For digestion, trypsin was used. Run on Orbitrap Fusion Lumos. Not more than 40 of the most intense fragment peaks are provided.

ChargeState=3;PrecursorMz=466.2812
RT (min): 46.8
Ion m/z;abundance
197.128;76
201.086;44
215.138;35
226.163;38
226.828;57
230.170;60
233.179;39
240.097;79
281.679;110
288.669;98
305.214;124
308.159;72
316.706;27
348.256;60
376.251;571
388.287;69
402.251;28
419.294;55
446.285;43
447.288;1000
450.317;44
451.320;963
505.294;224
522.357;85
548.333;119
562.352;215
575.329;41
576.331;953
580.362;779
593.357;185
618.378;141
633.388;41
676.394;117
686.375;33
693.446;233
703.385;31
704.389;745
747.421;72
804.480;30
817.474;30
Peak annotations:
ion	m/z
b2+	447.288
y1+	451.320
b3+	576.331
y2+	580.362
b4+	704.389
b1+	376.251
y3+	693.446
y2-H2O+	562.352
intact tag	305.214
a3+	548.333
a4+	676.394
y2-H2O++	281.679
a1+	348.256
a2+	419.294
int. AE	201.086
y1++	226.163
b4-H2O+	686.375
b5+	817.474
y4-NH3+	804.480
y4-H2O++	402.251
Suggested sequence: (+304.21)-AAEQLEK(+304.21)
Assignment confidence: secure
Modified residues: a TMTpro tag on the N-terminus and a TMTpro tag on K7; Formula: C49[13C]14H107N11[15N]4O19; Error: -0.1 ppm; Backbone bonds with an ion: 6 of 6; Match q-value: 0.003; Neutral mass: 1395.822 Da; Residues the ladder does not order: none